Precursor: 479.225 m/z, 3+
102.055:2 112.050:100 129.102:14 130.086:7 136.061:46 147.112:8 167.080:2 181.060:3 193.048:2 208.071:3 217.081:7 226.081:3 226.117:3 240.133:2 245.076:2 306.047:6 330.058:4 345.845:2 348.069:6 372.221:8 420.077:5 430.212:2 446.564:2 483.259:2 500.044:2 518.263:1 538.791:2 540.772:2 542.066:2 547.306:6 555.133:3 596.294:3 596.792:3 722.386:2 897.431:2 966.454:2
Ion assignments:
m/z 129.10: y1-H2O
m/z 147.11: y1
m/z 372.22: y3
m/z 130.09: y1-NH3
m/z 217.08: a2
m/z 547.31: y10-H3PO4++
m/z 596.79: y10++ isotope
m/z 596.29: y10++
m/z 966.45: b9-H3PO4
m/z 897.43: b8
m/z 102.06: immonium E
m/z 483.26: y9-H3PO4++
m/z 446.56: prec-H3PO4+++
m/z 245.08: b2
Sequence: DEKRPEAAS(ph)PQK
Estimated confidence: very likely, 90%
Lower-ranked matches: none
Intensity explained: 25%
Bond coverage: 4 of 11
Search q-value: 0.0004
Source protein: A-kinase anchor protein 5 (Akap5, P24587)
Residues: 14-25
Protein's organism: Rattus norvegicus
Residues whose order the peaks leave open: D1-E2, K3-A8, P10-Q11

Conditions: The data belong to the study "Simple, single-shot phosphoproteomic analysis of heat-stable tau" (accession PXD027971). The study's record names Macaca mulatta and Rattus norvegicus. Cleavage enzyme: trypsin. Tandem mass spectra were obtained on Q Exactive.